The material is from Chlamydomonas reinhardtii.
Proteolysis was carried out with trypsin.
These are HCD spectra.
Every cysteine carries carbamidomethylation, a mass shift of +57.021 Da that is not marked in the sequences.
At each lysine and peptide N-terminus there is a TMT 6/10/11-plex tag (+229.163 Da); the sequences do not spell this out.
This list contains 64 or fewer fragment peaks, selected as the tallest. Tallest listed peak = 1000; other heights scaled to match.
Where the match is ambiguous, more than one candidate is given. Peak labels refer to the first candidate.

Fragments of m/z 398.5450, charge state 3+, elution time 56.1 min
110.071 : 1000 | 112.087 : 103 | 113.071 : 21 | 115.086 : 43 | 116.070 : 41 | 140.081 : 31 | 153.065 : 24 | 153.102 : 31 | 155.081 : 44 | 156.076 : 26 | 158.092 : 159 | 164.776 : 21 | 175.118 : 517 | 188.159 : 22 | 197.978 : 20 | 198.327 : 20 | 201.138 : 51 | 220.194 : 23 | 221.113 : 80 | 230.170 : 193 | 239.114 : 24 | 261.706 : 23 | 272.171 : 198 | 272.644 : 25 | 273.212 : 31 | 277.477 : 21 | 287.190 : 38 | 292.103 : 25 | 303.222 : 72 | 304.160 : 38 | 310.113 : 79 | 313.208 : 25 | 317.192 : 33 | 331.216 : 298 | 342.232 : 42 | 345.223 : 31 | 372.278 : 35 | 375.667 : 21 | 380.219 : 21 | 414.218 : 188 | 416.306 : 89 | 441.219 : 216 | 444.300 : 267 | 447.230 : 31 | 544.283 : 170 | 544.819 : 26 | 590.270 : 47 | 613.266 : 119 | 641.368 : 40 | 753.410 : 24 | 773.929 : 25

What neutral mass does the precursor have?
M = (m/z − 1.00728) × 3 = 1192.613 Da.

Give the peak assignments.
175.12 (y_1 +R); 304.16 (y_2 +E); 441.22 (y_3 +H); 221.11 (y_3++); 613.27 (y_5 +GD); 375.67 (y_6++ +H); 331.22 (b_1 +T); 444.30 (b_2 +L); 753.41 (b_5 +HGD); 158.09 (y_1-NH3); 303.22 (a_1); 416.31 (a_2); 310.11 (int(HGD)); 110.07 (H immonium); 112.09 (R-NH3 immonium); 230.17 (intact tag)

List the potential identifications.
{"TLHGDHER": 0.95}

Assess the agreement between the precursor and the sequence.
Referenced to the computed m/z of 398.5457, the error is -1.7 ppm.